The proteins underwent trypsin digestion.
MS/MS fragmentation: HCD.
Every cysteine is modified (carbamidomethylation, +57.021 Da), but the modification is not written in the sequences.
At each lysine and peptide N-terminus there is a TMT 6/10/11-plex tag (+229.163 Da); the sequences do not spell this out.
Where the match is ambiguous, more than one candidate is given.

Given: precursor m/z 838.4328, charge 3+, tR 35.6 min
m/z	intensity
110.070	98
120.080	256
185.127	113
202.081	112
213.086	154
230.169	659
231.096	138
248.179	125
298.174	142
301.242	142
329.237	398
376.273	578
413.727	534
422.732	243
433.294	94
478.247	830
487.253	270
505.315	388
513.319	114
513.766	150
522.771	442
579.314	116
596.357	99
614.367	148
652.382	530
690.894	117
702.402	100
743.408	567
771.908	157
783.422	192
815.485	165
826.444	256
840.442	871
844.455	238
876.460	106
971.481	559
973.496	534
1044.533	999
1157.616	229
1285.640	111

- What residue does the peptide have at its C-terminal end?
  The residue is lysine (K).

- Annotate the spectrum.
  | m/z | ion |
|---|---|
| 120.080 | F immonium |
| 185.127 | internal AL |
| 202.081 | internal SN |
| 213.086 | internal TE-H2O |
| 230.169 | whole tag |
| 231.096 | internal TE |
| 301.242 | a1 |
| 329.237 | b1 |
| 376.273 | y1 |
| 505.315 | y2 |
| 513.319 | b3 |
| 596.357 | b4-H2O |
| 614.367 | b4 |
| 652.382 | y3 |
| 743.408 | b5 |
| 783.422 | y4 |
| 826.444 | b6-H2O |
| 840.442 | y5 |
| 844.455 | b6 |
| 971.481 | y6 |
| 973.496 | b7 |
| 1044.533 | b8 |
| 1157.616 | b9 |
| 1285.640 | y9 |

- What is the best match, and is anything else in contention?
  - VPSTETEALASNLMGMFEK, firm

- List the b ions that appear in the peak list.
  b1, b3, b4, b5, b6, b7, b8 and b9.

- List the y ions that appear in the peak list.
  y1, y2, y3, y4, y5, y6 and y9.